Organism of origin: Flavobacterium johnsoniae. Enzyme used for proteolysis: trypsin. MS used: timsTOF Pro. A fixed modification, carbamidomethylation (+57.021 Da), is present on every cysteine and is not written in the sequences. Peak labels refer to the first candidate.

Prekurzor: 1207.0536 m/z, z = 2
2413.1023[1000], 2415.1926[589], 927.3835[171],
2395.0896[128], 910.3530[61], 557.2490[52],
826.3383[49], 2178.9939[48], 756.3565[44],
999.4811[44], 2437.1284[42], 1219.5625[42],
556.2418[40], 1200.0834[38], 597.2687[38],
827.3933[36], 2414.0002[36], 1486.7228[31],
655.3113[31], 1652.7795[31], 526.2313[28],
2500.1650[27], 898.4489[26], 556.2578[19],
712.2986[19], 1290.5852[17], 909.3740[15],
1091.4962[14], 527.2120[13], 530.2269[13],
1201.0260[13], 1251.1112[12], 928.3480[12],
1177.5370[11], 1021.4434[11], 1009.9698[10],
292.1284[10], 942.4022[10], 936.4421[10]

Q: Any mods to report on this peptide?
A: None.

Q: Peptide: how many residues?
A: It has 22 residues.

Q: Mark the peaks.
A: 556.2418 y4+ | 655.3113 y5+ +V | 756.3565 y6+ +T | 827.3933 y7+ +A | 898.4489 y8+ +A | 999.4811 y9+ +T | 1219.5625 y11+ +GY | 1290.5852 y12+ +A | 1486.7228 y14+ +PV | 2178.9939 y20+ | 526.2313 b4+ | 597.2687 b5+ +A | 712.2986 b6+ +D | 826.3383 b7+ +N | 927.3835 b8+ +T | 909.3740 b8-H2O+ | 910.3530 b8-NH3+ | 1177.5370 b11-NH3+ | 2413.1023 parent+ | 292.1284 internal AGY

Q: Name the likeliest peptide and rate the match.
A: AYYQADNTPVAGYTAATVYMDK, 0.99

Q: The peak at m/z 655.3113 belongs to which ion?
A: Peak at m/z 655.3113, assigned y5+: the last 5 residues (VYMDK), charge 1+.

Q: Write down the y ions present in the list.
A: y4, y5, y6, y7, y8, y9, y11, y12, y14 and y20.

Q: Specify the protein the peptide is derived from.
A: TonB-dependent Receptor Plug Domain (SAMN05444388_10978, A0A1M5S0F2), residues 772 to 793.